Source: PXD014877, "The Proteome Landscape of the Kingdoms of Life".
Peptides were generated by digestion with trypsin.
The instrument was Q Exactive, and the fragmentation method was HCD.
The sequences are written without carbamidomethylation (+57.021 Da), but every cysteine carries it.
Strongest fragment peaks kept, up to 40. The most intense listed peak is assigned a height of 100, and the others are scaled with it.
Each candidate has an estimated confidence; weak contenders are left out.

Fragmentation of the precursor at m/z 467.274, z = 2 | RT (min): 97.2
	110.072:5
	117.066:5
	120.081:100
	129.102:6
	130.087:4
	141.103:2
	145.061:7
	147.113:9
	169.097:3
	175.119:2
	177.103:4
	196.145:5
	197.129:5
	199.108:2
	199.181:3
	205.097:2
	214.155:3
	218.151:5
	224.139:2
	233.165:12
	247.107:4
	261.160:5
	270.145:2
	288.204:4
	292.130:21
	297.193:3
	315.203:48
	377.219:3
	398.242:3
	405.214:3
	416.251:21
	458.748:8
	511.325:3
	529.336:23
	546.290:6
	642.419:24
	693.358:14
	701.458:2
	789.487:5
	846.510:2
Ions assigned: y_1 +K (147.113); y_2 +A (218.151); y_3 +P (315.203); y_4 +T (416.251); y_5 +I (529.336); y_6 +L (642.419); y_7 +F (789.487); y_8 +G (846.510); b_2 +SG (145.061); b_3 +F (292.130); b_4 +L (405.214); y_1-H2O (129.102); y_1-NH3 (130.087); y_3-H2O (297.193); y_4-H2O (398.242); y_5-H2O (511.325); a_2 (117.066); a_4 (377.219); PA-CO internal (141.103); PA internal (169.097); GF-CO internal (177.103); TP internal (199.108); GF internal (205.097); FL-CO internal (233.165); FL internal (261.160); TPA internal (270.145); imm F (120.081)
Peptide call: SGFLITPAK (0.99)
Modifications: none
Elemental formula: C44H72N10O12
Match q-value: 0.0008
Protein match: E3 ubiquitin-protein ligase RBBP6 (RBBP6, A0A8V0YVP3)
Residues: 1195-1203
Order not shown by the fragments: none